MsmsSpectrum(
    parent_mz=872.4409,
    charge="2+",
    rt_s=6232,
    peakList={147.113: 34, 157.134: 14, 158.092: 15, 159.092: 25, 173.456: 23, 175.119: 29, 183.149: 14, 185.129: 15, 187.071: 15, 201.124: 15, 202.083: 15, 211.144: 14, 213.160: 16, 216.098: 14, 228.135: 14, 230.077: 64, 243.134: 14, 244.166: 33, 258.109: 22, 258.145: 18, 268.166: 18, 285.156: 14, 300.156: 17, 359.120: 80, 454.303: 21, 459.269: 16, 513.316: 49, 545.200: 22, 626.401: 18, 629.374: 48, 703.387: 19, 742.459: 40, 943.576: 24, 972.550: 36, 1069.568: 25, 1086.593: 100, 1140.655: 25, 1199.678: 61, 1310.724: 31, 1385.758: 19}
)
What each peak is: 175.119 [y1+]; 459.269 [y4+]; 629.374 [y6+]; 742.459 [y7+]; 972.550 [y9+]; 1086.593 [y10+]; 1199.678 [y11+]; 1385.758 [y12+]; 230.077 [b2+]; 359.120 [b3+]; 545.200 [b4+]; 158.092 [y1-NH3+]; 1069.568 [y10-NH3+]; 202.083 [a2+]; 216.098 [int. NT]; 228.135 [int. IN]; 243.134 [int. EI]; 285.156 [int. GLN]; 300.156 [int. EIG]; 159.092 [Imm-W]
ID: NDEWINTEIGLNLGR
Chance of being right: 0.99
Runners-up: none
Modifications: none | Theoretical neutral mass: 1742.8588 Da | Precursor mass error: +4.9 ppm | Intensity explained: 60% | Protein match: Tetratricopeptide repeat protein (HMPREF0397_0106, D5RA71) | Position in protein: 559-573 | Organism: Fusobacterium nucleatum | Order not shown by the fragments: N1-D2, T7-E8, G10-L11, N12-G14

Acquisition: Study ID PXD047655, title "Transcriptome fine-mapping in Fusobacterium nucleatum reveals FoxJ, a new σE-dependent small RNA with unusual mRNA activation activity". Organism of origin: Fusobacterium nucleatum subsp. nucleatum ATCC 23726. Experimental condition: strain: ATCC 23726; material: cells; genome: NZ_CP028109.1. Proteins were subjected to digestion with trypsin. Fragment spectra were generated by HCD and measured on Orbitrap Fusion.